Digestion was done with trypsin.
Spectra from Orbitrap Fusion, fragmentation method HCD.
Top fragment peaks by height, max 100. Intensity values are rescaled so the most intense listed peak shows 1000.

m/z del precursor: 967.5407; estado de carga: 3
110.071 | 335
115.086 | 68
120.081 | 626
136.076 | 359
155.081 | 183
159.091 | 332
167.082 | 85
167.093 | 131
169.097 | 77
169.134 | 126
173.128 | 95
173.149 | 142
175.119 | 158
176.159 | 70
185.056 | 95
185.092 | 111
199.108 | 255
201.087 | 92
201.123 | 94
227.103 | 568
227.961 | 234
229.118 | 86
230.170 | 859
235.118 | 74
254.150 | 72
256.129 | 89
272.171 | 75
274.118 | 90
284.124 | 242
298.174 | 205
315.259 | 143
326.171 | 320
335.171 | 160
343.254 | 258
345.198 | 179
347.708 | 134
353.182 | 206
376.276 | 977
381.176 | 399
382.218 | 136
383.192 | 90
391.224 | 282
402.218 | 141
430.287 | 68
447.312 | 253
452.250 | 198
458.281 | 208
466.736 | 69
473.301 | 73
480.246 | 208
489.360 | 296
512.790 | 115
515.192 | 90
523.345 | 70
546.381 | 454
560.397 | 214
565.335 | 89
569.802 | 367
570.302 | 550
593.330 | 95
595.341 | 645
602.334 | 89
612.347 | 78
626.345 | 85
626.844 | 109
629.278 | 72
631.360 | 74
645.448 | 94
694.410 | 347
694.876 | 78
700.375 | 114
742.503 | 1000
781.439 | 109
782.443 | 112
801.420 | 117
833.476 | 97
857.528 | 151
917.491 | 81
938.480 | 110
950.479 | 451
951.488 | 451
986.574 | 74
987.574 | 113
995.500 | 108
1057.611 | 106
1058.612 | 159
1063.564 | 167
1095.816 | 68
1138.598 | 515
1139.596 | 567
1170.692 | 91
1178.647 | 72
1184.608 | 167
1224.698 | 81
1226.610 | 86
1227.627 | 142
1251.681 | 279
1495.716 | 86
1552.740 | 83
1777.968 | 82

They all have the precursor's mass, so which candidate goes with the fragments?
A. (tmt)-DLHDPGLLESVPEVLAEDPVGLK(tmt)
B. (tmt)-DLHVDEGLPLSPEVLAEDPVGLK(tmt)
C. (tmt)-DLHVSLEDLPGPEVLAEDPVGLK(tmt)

Answer C: (tmt)-DLHVSLEDLPGPEVLAEDPVGLK(tmt). b and y ions matched in the spectrum: 13 for A, 17 for B and 21 for C.

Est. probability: 99%
Peak identities: 742.503 [y5], 376.276 [y1], 230.170 [intact tag], 595.341 [b3], 1139.596 [b8 iso1], 1138.598 [b8], 546.381 [y3], 381.176 [PGPE internal], 569.802 [b8++], 694.410 [b4], 110.071 [immonium H], 326.171 [DLP internal], 489.360 [y2], 391.224 [b5++], 1251.681 [b9], 284.124 [GPE internal], 458.281 [b2], 480.246 [PGPEV internal], 298.174 [b3++], 345.198 [b1], 857.528 [y6], 382.218 [b5-H2O++], 347.708 [b4++], 781.439 [b5], 626.844 [b9++ iso1], 1057.611 [y8], 593.330 [PGPEVL internal], 645.448 [y4], 1170.692 [y9], 383.192 [DLPG internal], 626.345 [b9++], 986.574 [y7], 254.150 [PVG internal], 430.287 [a2]